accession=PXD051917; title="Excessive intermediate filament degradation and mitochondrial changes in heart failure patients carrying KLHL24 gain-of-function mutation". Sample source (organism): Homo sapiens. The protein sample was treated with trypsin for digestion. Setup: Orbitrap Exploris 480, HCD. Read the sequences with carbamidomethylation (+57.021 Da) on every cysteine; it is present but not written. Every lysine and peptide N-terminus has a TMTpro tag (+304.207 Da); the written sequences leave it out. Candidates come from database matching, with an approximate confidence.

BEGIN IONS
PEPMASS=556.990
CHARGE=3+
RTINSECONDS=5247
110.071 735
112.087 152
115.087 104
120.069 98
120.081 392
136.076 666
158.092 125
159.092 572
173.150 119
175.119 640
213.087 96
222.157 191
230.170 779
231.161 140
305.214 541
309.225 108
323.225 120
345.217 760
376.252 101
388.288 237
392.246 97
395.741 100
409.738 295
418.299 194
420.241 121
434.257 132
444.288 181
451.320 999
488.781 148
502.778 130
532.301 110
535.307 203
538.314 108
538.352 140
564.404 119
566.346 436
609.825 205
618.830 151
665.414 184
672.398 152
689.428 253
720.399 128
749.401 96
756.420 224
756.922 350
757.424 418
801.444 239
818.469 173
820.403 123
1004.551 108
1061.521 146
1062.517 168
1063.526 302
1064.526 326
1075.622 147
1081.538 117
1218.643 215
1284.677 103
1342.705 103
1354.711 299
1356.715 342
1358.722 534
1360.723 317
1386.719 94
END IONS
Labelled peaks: {"y1": 451.320, "y2": 566.346, "y3": 665.414, "b1(2+)": 231.161, "b3": 689.428, "b3(2+)": 345.217, "b4": 818.469, "b4(2+)": 409.738, "b5": 1004.551, "b5(2+)": 502.778, "b7": 1218.643, "b7(2+)": 609.825, "b3-NH3": 672.398, "b4-NH3": 801.444, "immonium R-NH3": 112.087, "immonium W": 159.092, "tag ion": 305.214}
Candidate sequences:
#1 RLDEWVDK (0.99)
Calculated monoisotopic mass: 1667.9492 Da | Share of listed intensity explained: 34% | Backbone bonds with an ion: 6 of 7 | Protein's organism: Homo sapiens | Observed mass: 1667.948 Da